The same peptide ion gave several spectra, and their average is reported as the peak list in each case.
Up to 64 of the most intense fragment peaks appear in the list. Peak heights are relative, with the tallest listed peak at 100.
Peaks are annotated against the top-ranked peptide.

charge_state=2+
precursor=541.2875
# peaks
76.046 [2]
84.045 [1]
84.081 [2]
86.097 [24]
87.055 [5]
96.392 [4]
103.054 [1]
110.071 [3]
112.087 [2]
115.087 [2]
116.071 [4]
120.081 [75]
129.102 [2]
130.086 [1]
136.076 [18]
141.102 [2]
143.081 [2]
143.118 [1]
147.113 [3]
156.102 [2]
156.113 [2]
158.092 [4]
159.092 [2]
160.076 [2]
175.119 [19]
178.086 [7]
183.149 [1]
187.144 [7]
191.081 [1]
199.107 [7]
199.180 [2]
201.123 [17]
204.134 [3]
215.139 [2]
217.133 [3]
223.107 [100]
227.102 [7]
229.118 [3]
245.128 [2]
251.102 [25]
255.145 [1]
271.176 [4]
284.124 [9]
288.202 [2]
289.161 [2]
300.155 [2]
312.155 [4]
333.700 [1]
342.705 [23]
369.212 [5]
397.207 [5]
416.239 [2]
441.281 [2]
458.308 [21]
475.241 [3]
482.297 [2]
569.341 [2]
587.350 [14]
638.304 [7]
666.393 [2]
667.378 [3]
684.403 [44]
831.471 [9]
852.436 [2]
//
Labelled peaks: {"y1": 175.119, "y2": 288.202, "y4": 458.308, "y5": 587.350, "y6": 684.403, "y6^2": 342.705, "y7": 831.471, "y7^2": 416.239, "b2": 251.102, "y1-NH3": 158.092, "y2-NH3": 271.176, "y4-NH3": 441.281, "y5-H2O": 569.341, "y6-H2O": 666.393, "y6-NH3": 667.378, "y6-H2O^2": 333.700, "a2": 223.107, "internal PE-CO": 199.107, "internal FP-CO": 217.133, "internal PE": 227.102, "internal FP": 245.128, "internal PEG": 284.124, "internal EGL": 300.155, "internal PEGL": 397.207, "E-H2O immonium": 84.045, "L/I immonium": 86.097, "R-NH3 immonium": 112.087, "F immonium": 120.081, "Y immonium": 136.076}
Call: SYFPEGLLR
Est. probability: 99%
PTMs: none; Formula: C51H76N12O14; Order taken from the database: S1-Y2, G6-L7

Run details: Source organism: Escherichia coli. Ions fragmented via HCD.